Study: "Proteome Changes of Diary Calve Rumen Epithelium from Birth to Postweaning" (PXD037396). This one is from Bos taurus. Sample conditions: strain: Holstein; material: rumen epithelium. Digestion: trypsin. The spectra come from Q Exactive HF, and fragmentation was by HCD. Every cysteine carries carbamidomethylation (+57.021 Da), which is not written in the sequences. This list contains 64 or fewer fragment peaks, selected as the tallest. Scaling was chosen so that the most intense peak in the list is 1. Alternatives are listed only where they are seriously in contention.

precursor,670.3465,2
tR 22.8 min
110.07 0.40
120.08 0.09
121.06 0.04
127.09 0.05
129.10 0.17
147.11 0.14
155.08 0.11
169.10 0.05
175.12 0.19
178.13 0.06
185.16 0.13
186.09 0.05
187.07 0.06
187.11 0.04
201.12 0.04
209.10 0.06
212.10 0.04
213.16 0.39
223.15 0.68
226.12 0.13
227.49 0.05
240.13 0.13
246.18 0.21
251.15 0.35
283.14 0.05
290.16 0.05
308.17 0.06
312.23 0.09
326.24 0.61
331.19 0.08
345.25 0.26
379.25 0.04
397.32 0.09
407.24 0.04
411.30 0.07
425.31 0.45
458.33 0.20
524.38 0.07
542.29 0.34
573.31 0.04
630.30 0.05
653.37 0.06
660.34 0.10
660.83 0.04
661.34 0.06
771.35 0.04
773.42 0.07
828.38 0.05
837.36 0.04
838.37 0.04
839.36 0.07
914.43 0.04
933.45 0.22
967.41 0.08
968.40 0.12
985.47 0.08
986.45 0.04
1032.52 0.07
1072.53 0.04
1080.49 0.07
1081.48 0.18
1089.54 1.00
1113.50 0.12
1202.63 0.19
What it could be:
1. HLGVCISVANNR (confidence 0.50)
2. HIGVCISVANNR (confidence 0.50)
I/L variants: identical fragment masses.
Precursor neutral mass: 1338.678 Da
Ion assignments (best match): y1 +R 175.12 | y5 573.31 | y6 +S 660.34 | y7 +I 773.42 | y8 +C 933.45 | y9 +V 1032.52 | y10 +G 1089.54 | y11 +L 1202.63 | b2 +HL 251.15 | b3 +G 308.17 | b4 +V 407.24 | y10-NH3 1072.53 | b3-H2O 290.16 | a2 223.15 | a4 379.25 | precursor-H2O^2 661.34 | H immonium 110.07